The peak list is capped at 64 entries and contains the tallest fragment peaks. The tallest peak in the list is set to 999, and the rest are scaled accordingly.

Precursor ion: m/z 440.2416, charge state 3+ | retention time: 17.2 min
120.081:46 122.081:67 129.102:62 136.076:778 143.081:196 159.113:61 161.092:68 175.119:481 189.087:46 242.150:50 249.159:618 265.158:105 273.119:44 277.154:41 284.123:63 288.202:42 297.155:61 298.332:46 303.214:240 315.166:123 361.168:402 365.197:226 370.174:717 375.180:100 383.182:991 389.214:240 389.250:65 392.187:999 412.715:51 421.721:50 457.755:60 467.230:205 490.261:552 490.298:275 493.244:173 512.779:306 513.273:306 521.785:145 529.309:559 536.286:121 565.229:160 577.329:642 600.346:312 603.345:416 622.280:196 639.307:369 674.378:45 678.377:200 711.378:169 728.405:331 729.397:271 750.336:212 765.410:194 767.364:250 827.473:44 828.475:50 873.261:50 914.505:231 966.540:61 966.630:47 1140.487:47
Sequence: YLQSVQAPEKR, high
Mods: none; Calculated monoisotopic mass: 1317.7041 Da; Precursor mass error: -0.9 ppm; Bond coverage: 8 of 10; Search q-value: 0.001; Source protein: Serine/threonine-protein phosphatase 2A (SS50377_10370, V6LX20); Precursor neutral mass: 1317.703 Da
Annotation:
136.076  imm(Y)
175.119  y(1)
249.159  a(2)
265.158  y(4)(2+)
277.154  b(2)
297.155  QAP internal
303.214  y(2)
315.166  QSV internal
457.755  y(8)(2+)
512.779  y(9)-18(2+)
513.273  y(9)-17(2+)
521.785  y(9)(2+)
529.309  y(4)
600.346  y(5)
711.378  y(6)-17
728.405  y(6)
827.473  y(7)
914.505  y(8)

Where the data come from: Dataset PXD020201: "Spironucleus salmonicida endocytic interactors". The specimen is from Spironucleus salmonicida. Sample details: extract: native anti-HA co-immunoprecipitation eluate. Protease for the digest: trypsin. Which instrument? Orbitrap Fusion Lumos.